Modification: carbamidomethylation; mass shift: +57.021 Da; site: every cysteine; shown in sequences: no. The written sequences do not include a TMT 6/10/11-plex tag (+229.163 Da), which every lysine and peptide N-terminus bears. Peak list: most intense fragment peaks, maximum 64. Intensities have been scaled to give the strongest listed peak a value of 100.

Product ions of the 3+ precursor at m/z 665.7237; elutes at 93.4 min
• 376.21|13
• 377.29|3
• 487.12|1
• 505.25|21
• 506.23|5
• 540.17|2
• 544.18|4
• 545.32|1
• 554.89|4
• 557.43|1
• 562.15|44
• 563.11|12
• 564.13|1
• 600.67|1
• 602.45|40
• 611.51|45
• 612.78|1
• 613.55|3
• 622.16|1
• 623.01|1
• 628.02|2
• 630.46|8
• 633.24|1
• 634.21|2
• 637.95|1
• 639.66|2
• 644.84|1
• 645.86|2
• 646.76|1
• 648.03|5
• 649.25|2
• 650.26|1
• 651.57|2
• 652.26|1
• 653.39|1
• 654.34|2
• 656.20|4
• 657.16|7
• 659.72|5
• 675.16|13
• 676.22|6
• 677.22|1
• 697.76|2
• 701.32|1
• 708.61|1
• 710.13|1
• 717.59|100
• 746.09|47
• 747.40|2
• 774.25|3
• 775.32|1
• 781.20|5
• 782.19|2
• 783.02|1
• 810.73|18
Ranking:
* QYLFPETLVIGEK | secure, 99%
Modified residues: only the fixed ones | Theoretical neutral mass: 1994.1494 Da | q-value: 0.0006 | Species: Mus musculus | Observed mass: 1994.149 Da | Order not shown by the fragments: Q1-F4, P5-T7
Peak assignments: 717.59 = b10++, 746.09 = b11++, 611.51 = b8++, 562.15 = y3+, 602.45 = b8-H2O++, 505.25 = y2+, 376.21 = y1+, 675.16 = y4+, 563.11 = y3+ 13C, 657.16 = y4-H2O+, 676.22 = y4+ 13C, 781.20 = b4+, 659.72 = precursor-H2O+++, 506.23 = y2+ 13C, 544.18 = y3-H2O+, 554.89 = b7++, 774.25 = y5+, 377.29 = y1+ 13C, 782.19 = b4+ 13C, 545.32 = y3-H2O+ 13C, 775.32 = y5+ 13C

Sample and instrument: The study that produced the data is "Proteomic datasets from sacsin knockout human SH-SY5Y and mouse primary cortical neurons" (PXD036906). Derived from Mus musculus. Protease used: trypsin. Frag. method: CID. The fragment scans are low resolution (about ±0.5 m/z).